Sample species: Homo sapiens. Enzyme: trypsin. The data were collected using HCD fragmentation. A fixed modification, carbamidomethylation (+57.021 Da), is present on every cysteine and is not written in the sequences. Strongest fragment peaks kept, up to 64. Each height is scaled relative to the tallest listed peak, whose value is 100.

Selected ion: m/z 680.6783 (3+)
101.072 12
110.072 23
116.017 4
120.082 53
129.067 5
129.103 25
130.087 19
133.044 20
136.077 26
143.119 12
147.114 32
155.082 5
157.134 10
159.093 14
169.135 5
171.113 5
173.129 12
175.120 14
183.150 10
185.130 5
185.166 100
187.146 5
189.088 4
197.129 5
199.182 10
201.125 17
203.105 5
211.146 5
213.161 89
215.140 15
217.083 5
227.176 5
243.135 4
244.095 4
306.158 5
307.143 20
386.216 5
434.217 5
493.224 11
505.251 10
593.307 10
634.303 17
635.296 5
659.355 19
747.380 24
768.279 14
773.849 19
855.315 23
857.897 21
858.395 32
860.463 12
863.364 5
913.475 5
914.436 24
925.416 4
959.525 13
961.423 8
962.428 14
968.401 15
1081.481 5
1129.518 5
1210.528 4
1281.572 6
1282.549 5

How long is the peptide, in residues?
Number of residues: 17.

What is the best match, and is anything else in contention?
IVIPAHQAEILSCDWCK, probability 99%

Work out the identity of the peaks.
mz,ion
101.072,imm Q
110.072,imm H
129.103,y1-H2O
130.087,y1-NH3
133.044,imm C(cam)
147.114,y1
159.093,imm W
173.129,int(LS-CO)
183.150,int(IP-CO)
185.166,a2
199.182,int(IL-CO)
201.125,int(LS)
211.146,int(IP)
213.161,b2
215.140,int(EI-CO)
227.176,int(IL)
243.135,int(EI)
306.158,int(PAH)
307.143,y2
434.217,int(PAHQ)
493.224,y3
505.251,int(PAHQA)
768.279,y5
773.849,y12(2+)
855.315,y6
857.897,y14(2+)
858.395,y14(2+) iso1
914.436,y15(2+)
959.525,b9
968.401,y7
1081.481,y8
1210.528,y9
1281.572,y10

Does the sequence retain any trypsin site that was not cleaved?
Zero.